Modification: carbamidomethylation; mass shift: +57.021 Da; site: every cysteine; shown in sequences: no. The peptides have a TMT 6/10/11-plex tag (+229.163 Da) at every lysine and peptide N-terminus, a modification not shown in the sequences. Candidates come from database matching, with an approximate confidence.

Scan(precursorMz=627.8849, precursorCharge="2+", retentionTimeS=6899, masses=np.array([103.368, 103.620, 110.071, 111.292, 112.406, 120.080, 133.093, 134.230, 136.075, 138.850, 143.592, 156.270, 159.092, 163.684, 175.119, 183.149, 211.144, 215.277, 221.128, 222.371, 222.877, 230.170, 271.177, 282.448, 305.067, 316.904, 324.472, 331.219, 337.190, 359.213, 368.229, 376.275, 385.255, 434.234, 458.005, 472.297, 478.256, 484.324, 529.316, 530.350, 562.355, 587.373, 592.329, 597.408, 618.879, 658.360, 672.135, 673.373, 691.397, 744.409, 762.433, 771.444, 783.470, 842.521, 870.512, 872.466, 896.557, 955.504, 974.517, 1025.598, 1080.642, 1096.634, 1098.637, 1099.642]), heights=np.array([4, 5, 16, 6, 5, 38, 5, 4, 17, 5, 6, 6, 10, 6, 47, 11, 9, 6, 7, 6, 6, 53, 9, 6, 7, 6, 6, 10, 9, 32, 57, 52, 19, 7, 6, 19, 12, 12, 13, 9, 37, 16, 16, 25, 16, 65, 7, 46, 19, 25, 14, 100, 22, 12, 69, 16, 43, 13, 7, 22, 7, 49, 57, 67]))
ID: ELGELVPLR, almost certain
Modified residues: only the fixed ones | Theoretical neutral mass: 1253.7546 Da
Matched peaks:
175.119 y1
183.149 int PL-CO
211.144 int PL
230.170 cleaved tag
271.177 y2-NH3
331.219 a1
359.213 b1
368.229 y3-NH3
385.255 y3
472.297 b2
484.324 y4
529.316 b3
597.408 y5
618.879 parent-H2O^2+
658.360 b4
771.444 b5
783.470 y7
842.521 a6
870.512 b6
896.557 y8
1080.642 b8
Probably mixed in: VTQDAQTFAEWK, charge 3, m/z 628.01; its peaks: y1 376.275, y2 562.355, b4 673.373, y3 691.397, b5 744.409, y4 762.433, b6 872.466

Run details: The biological source of the sample is Felis catus. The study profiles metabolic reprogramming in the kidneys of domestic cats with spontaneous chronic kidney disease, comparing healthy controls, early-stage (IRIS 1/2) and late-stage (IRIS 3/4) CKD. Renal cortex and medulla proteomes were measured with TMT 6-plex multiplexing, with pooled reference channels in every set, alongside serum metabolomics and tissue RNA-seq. Sample conditions: material: kidney medulla. The digesting enzyme was trypsin. Recorded on Orbitrap Fusion Lumos.